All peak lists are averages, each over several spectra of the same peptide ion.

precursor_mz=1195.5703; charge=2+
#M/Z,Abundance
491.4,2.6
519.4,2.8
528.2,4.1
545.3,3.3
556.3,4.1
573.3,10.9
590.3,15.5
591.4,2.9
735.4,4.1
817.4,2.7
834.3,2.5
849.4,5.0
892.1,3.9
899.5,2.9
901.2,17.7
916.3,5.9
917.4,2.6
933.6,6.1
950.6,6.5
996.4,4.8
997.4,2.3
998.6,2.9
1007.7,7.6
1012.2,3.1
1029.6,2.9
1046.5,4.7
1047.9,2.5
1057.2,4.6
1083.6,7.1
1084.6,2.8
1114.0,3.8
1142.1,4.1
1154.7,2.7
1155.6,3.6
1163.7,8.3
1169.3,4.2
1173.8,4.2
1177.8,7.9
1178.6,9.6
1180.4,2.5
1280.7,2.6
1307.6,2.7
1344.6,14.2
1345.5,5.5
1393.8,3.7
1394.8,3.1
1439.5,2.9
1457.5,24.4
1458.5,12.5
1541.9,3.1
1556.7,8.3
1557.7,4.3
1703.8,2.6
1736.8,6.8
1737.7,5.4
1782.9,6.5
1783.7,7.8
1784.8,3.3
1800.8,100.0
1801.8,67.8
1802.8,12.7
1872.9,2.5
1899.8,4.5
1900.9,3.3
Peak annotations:
b4: 491.4
y5: 519.4
b5-17: 573.3
b5: 590.3
b5 M+1: 591.4
y7: 735.4
b7-17: 817.4
b7: 834.3
y8: 849.4
y16^2+: 901.2
b8: 933.6
y17^2+: 950.6
y9: 996.4
y9 M+1: 997.4
y18^2+: 1007.7
b9-17: 1029.6
b9: 1046.5
y19^2+: 1057.2
y10: 1083.6
y10 M+1: 1084.6
y20^2+: 1114.0
b11: 1307.6
y12: 1344.6
y12 M+1: 1345.5
y13: 1457.5
y13 M+1: 1458.5
b13: 1541.9
y14: 1556.7
y14 M+1: 1557.7
y15: 1703.8
y16-18: 1782.9
y16: 1800.8
y16 M+1: 1801.8
y17: 1899.8
y17 M+1: 1900.9
Sequence: YNVNVPFVLM(ox)NSFNTDEATAK, probability 99%
Modified residues: oxidation on M10
Theoretical neutral mass: 2389.1260 Da
Explained intensity: 74%
Source protein: Probable UTP--glucose-1-phosphate uridylyltransferase (fyu1, P78811)
Taxon: Schizosaccharomyces pombe

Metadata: Sample origin: Schizosaccharomyces pombe. The fragmentation method was CID. Fragment m/z values are accurate only to about 0.5.